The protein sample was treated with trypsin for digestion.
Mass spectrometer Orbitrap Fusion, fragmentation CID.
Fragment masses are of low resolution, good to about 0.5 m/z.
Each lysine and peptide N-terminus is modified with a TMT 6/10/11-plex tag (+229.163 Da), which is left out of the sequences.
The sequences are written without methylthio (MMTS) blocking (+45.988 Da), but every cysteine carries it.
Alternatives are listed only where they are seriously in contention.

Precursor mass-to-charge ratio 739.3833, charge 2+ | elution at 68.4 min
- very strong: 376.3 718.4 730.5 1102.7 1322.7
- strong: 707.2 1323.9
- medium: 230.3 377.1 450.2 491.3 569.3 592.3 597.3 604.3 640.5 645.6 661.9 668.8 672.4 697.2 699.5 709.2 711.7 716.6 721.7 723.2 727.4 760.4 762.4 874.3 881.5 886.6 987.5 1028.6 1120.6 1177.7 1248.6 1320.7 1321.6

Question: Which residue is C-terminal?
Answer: K = lysine.

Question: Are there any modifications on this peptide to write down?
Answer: No modifications to list.

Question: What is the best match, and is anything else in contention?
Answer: ACFYNLDK
Assignment confidence: confident, 99%

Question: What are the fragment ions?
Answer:
- 376.3: y1
- 377.1: y1 iso1
- 450.2: b2
- 491.3: y2
- 569.3: a3
- 597.3: b3
- 604.3: y3
- 718.4: y4
- 730.5: precursor-18(2+)
- 760.4: b4
- 874.3: b5
- 881.5: y5
- 987.5: b6
- 1028.6: y6
- 1102.7: b7
- 1177.7: y7

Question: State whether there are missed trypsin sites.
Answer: None present.

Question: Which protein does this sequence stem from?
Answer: Splicing factor 45 (RBM17, Q96I25), residues 384 to 391.